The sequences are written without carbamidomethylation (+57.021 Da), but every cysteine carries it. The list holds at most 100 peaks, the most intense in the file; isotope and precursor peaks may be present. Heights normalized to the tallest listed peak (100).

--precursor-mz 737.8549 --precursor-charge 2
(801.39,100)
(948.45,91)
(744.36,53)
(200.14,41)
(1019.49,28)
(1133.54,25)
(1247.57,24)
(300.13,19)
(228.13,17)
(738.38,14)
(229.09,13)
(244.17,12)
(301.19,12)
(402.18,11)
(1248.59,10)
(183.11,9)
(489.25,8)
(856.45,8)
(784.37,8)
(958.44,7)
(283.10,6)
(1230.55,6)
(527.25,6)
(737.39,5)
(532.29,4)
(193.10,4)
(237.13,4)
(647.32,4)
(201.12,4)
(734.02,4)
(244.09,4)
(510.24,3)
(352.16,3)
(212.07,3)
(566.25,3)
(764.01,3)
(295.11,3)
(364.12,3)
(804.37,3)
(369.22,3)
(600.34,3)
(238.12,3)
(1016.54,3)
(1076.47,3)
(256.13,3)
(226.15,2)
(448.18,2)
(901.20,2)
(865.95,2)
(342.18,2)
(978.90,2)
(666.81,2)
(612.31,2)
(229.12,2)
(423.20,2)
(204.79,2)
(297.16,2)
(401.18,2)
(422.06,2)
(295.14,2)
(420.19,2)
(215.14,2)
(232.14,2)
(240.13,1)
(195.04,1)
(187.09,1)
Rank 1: NINNAFGPGTANER
Confidence: 99%
Modifications: none; Explained intensity: 73%; Cleavages seen: 8 of 13; Taxon: Homo sapiens; Precursor neutral mass: 1473.695 Da; Residues the ladder does not order: N1-I2, G9-T10, A11-R14
Peaks accounted for:
y8	801.39
y9	948.45
y7	744.36
a2	200.14
y10	1019.49
y11	1133.54
y12	1247.57
internal-NNA	300.13
b2	228.13
internal-NN	229.09
y12 M+1	1248.59
y4	489.25
y8-NH3	784.37
y12-NH3	1230.55
b5	527.25
y6	647.32
internal-NE	244.09
b5-NH3	510.24
internal-PGT-H2O	238.12
internal-PGT	256.13
b3	342.18
y3-NH3	401.18

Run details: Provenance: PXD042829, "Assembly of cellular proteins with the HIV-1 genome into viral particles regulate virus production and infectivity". Sample: Homo sapiens. The sample: strain: SupT1; material: Flag immunoprecipitate from cell lysate. Proteins were digested with trypsin. For these measurements the instrument was Q Exactive. Note that fragments of known charge are reported as if singly charged.